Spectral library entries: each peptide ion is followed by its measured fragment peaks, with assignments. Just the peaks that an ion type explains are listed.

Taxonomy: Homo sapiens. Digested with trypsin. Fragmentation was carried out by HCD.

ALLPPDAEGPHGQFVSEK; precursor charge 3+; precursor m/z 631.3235
101.071 (5.9) "imm. Q"
102.055 (14.5) "imm. E"
110.071 (19.3) "imm. H"
120.081 (31.0) "imm. F"
129.102 (37.9) "y1-H2O+"
130.086 (12.1) "y1-NH3+"
147.112 (18.8) "y1+"
157.133 (49.7) "a2+"
185.128 (71.8) "b2+"
258.145 (5.8) "y2-H2O+"
276.154 (4.7) "y2+"
298.212 (7.4) "b3+"
310.139 (5.7) "internal PPD"
363.187 (18.9) "y3+"
462.258 (4.3) "y4+"
510.220 (6.3) "internal PPDAE"
532.254 (97.9) "y15+++"
543.273 (6.6) "y10++"
609.320 (5.4) "y5+"
643.311 (11.9) "y12++"
700.825 (11.6) "y13++"
719.369 (6.2) "y6-H2O+"
749.350 (76.0) "y14++"
788.873 (9.5) "y15-H2O++"
794.411 (14.0) "y7+"
797.877 (100.0) "y15++"
854.414 (4.2) "y16++"
1028.507 (5.7) "y9+"
1085.528 (7.7) "y10+"
Confidence in the match: very strong

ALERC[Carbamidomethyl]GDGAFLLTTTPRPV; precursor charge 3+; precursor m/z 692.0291
120.081 (77.6) "imm. F"
157.133 (4.1) "a2+"
175.107 (1.9) "internal TT-CO"
185.092 (7.8) "internal TT-H2O"
185.128 (2.7) "b2+"
197.128 (2.4) "y2-H2O+"
199.180 (5.4) "internal LL-CO"
203.102 (2.7) "internal TT"
215.139 (14.3) "y2+"
227.175 (4.0) "internal LL"
233.165 (6.3) "internal FL-CO"
254.161 (7.7) "internal PR"
261.159 (6.0) "internal FL"
430.189 (4.2) "b8++"
433.757 (3.8) "y8-H2O++"
451.266 (4.8) "y4-NH3+"
456.257 (2.2) "internal TTPR"
456.704 (2.6) "b9-H2O++"
465.708 (13.0) "b9++"
468.292 (51.6) "y4+"
470.273 (2.7) "b4+"
490.301 (3.6) "y9-H2O++"
530.236 (7.0) "b10-H2O++"
539.241 (18.8) "b10++"
569.340 (29.9) "y5+"
586.774 (2.7) "b11-H2O++"
595.784 (8.5) "b11++"
670.387 (56.0) "y6+"
686.028 (1.8) "p-H2O+++"
686.353 (1.9) "p-NH3+++"
702.849 (3.2) "b13++"
753.428 (3.8) "y7-H2O+"
771.434 (100.0) "y7+"
802.348 (14.7) "b7+"
852.416 (2.8) "b16++"
859.370 (8.8) "b8+"
866.505 (9.8) "y8-H2O+"
884.518 (52.1) "y8+"
902.413 (6.9) "a9+"
930.407 (55.9) "b9+"
979.596 (4.3) "y9-H2O+"
997.603 (9.9) "y9+"
1049.482 (12.4) "a10+"
1059.465 (1.9) "b10-H2O+"
1077.476 (73.7) "b10+"
1162.566 (11.3) "a11+"
1190.562 (40.0) "b11+"
1275.649 (2.7) "a12+"
1303.642 (6.0) "b12+"
Confidence in the match: very strong

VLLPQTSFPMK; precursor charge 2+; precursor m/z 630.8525
101.071 (4.2) "imm. Q"
104.053 (4.8) "imm. M"
120.081 (13.1) "imm. F"
129.102 (19.8) "y1-H2O+"
130.086 (10.2) "y1-NH3+"
147.113 (19.6) "y1+"
185.165 (65.1) "a2+"
198.123 (3.5) "internal PQ-CO"
213.160 (100.0) "b2+"
226.118 (21.5) "internal PQ"
278.152 (3.0) "y2+"
309.154 (3.0) "internal PQT-H2O"
326.244 (4.3) "b3+"
327.166 (8.3) "internal PQT"
375.206 (27.6) "y3+"
414.197 (3.2) "internal PQTS"
459.231 (7.6) "y8-H2O++"
459.723 (9.1) "y8-NH3++"
468.236 (66.0) "y8++"
515.771 (2.6) "y9-H2O++"
522.275 (8.0) "y4+"
524.777 (6.9) "y9++"
561.266 (9.5) "internal PQTSF"
609.306 (6.5) "y5+"
710.354 (21.2) "y6+"
821.378 (5.5) "y7-NH3+"
838.411 (12.4) "y7+"
917.457 (3.4) "y8-H2O+"
935.464 (82.3) "y8+"
1048.550 (14.5) "y9+"
Confidence in the match: very strong

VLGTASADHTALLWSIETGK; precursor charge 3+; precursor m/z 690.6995
110.071 (4.7) "imm. H"
129.102 (12.7) "y1-H2O+"
130.086 (4.8) "y1-NH3+"
147.113 (9.9) "y1+"
159.076 (3.8) "internal GT"
159.091 (12.8) "imm. W"
173.128 (2.1) "internal SI-CO"
185.165 (100.0) "a2+"
186.122 (2.7) "y2-H2O+"
201.124 (2.9) "internal SI"
204.134 (12.1) "y2+"
212.103 (3.9) "internal GTA-H2O"
213.159 (34.0) "b2+"
230.113 (3.9) "internal GTA"
239.114 (2.0) "internal HT"
270.180 (5.0) "b3+"
305.181 (25.0) "y3+"
416.214 (6.1) "y4-H2O+"
434.224 (13.8) "y4+"
547.307 (8.0) "y5+"
634.340 (22.7) "y6+"
669.364 (4.6) "y12-H2O++"
678.372 (5.4) "y12++"
771.398 (2.4) "y14++"
805.912 (3.0) "y15-H2O++"
814.918 (8.7) "y15++"
820.419 (23.8) "y7+"
850.436 (9.4) "y16++"
900.957 (6.1) "y17++"
920.464 (22.1) "y18-H2O++"
929.469 (65.9) "y18++"
933.502 (12.8) "y8+"
977.005 (5.4) "y19-H2O++"
986.012 (13.1) "y19++"
1024.504 (2.8) "b11+"
1046.586 (7.5) "y9+"
1117.623 (9.8) "y10+"
1137.591 (4.2) "b12+"
1218.671 (9.9) "y11+"
1355.724 (4.0) "y12+"
1470.752 (3.8) "y13+"
Confidence in the match: very strong

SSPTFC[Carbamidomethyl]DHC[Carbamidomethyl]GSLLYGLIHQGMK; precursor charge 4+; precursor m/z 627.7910
101.071 (18.7) "imm. Q"
104.053 (14.4) "imm. M"
110.071 (39.1) "imm. H"
120.081 (59.0) "imm. F"
129.102 (49.4) "y1-H2O+"
130.086 (22.3) "y1-NH3+"
133.043 (20.8) "imm. C(cam)"
136.076 (100.0) "imm. Y"
147.076 (84.8) "a2+"
147.113 (38.0) "y1+"
175.071 (61.5) "b2+"
300.650 (13.2) "y5++"
335.174 (12.4) "y3+"
357.192 (17.0) "y6++"
413.732 (8.1) "y7++"
442.244 (17.5) "y8++"
445.223 (8.4) "y4-H2O+"
446.208 (8.5) "y4-NH3+"
463.233 (28.7) "y4+"
523.775 (27.8) "y9++"
580.313 (11.0) "y10++"
584.274 (57.7) "y20++++"
584.527 (70.9) "y20++++ iso1"
600.291 (83.7) "y5+"
712.658 (14.6) "y18+++"
712.996 (25.4) "y18+++ iso1"
713.376 (62.2) "y6+"
746.343 (22.2) "y19+++"
778.690 (16.6) "y20+++"
826.464 (19.7) "y7+"
857.422 (8.2) "y15++"
883.478 (84.0) "y8+"
1046.540 (58.7) "y9+"
1068.488 (8.5) "y18++"
1159.625 (18.0) "y10+"
Confidence in the match: very strong